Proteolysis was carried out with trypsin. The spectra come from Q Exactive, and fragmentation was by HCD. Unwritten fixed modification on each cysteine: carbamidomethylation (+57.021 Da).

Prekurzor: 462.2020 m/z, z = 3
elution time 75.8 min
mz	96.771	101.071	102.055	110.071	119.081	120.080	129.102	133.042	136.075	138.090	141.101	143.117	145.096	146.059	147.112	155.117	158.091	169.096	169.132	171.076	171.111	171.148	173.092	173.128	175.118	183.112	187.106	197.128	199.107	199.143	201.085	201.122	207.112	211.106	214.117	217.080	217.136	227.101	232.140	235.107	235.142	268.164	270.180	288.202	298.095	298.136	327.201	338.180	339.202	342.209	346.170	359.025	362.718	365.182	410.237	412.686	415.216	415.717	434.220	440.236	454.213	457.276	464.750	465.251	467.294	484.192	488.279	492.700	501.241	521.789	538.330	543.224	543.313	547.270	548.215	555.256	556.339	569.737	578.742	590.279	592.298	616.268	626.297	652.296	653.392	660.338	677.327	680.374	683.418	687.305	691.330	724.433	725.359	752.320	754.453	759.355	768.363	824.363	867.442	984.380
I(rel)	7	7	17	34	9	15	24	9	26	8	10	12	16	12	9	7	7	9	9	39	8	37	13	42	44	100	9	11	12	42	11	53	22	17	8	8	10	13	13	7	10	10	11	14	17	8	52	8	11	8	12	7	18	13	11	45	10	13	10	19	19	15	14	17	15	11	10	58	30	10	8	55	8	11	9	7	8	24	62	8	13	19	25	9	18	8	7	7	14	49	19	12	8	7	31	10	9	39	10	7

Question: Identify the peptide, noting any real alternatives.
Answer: EVATCHADYYR [secure]

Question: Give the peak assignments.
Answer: 102.06 -> a1, 110.07 -> imm(H), 133.04 -> imm(C(cam)), 136.08 -> imm(Y), 158.09 -> y1-NH3, 175.12 -> y1, 201.12 -> a2, 211.11 -> b2-H2O, 338.18 -> y2, 412.69 -> y6(2+), 484.19 -> y7-NH3(2+), 492.70 -> y7(2+), 501.24 -> y3, 543.22 -> y8(2+), 569.74 -> y9-H2O(2+), 578.74 -> y9(2+), 616.27 -> y4, 687.31 -> y5, 824.36 -> y6

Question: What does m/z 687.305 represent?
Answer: m/z 687.305 is y5: the last 5 residues (ADYYR), charge 1+.

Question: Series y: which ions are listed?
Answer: y1, y2, y3, y4, y5, y6, y7, y8 and y9.